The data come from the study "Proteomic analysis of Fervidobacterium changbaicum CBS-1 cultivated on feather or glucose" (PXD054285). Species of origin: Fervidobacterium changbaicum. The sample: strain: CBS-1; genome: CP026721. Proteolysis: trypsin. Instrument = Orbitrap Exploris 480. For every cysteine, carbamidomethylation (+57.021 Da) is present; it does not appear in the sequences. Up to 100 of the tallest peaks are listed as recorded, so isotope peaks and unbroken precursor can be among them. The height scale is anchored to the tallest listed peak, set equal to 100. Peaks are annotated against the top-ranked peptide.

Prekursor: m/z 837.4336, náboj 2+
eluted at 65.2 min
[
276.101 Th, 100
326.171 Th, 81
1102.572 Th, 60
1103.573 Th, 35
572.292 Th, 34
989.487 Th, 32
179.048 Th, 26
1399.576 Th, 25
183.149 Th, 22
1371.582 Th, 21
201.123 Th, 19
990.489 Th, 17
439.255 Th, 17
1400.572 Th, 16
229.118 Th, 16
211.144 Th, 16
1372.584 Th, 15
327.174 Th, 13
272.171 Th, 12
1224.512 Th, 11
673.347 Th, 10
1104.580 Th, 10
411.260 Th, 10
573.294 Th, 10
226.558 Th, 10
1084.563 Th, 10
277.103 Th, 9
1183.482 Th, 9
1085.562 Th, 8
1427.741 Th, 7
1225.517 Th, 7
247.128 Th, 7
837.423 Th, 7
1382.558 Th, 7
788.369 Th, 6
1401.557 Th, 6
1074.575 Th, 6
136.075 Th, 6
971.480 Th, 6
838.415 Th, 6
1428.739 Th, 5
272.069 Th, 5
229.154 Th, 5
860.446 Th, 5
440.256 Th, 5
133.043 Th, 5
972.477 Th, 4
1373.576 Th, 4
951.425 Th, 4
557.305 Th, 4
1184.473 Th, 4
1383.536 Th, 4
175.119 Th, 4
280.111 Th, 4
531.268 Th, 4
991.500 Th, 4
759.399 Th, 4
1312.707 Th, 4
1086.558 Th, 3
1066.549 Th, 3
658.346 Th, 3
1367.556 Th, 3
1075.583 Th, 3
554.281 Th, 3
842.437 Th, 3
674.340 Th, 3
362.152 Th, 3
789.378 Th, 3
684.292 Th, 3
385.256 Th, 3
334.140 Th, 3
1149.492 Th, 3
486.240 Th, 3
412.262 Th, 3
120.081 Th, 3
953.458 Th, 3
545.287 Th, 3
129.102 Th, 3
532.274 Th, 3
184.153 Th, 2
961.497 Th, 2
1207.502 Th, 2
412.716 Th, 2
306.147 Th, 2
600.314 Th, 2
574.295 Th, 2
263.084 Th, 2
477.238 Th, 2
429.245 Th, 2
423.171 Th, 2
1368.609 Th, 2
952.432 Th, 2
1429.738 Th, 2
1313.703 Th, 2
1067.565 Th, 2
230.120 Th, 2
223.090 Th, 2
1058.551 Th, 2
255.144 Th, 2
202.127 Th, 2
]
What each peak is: 247.128 y2, 362.152 y3, 572.292 y5, 429.245 b5, 557.305 b6, 658.346 b7, 759.399 b8, 860.446 b9, 989.487 b10, 1102.572 b11, 600.314 b12++, 1312.707 b13, 1427.741 b14, 229.118 y2-H2O, 554.281 y5-H2O, 842.437 b9-H2O, 971.480 b10-H2O, 486.240 b10-H2O++, 1084.563 b11-H2O, 961.497 a10, 1074.575 a11, 326.171 PID internal, 439.255 IPID internal, 230.120 y2-H2O isotope, 327.174 PID internal isotope, 440.256 IPID internal isotope, 573.294 y5 isotope, 574.295 y5 2nd isotope, 972.477 b10-H2O isotope, 990.489 b10 isotope, 991.500 b10 2nd isotope, 1075.583 a11 isotope, 1085.562 b11-H2O isotope, 1086.558 b11-H2O 2nd isotope, 1103.573 b11 isotope, 1104.580 b11 2nd isotope, 1313.703 b13 isotope, 1428.739 b14 isotope, 1429.738 b14 2nd isotope
Peptide call: KASAAQTTTEIPIDID
Probability: 0.99
Error: +0.4 ppm
Protein match: Ig-like domain (Group 3) (CBS1_04245, A0ABX5QRR5)
Position in protein: 205-220
Precursor neutral mass: 1672.853 Da
Residues whose order the peaks leave open: K1-A5, I15-D16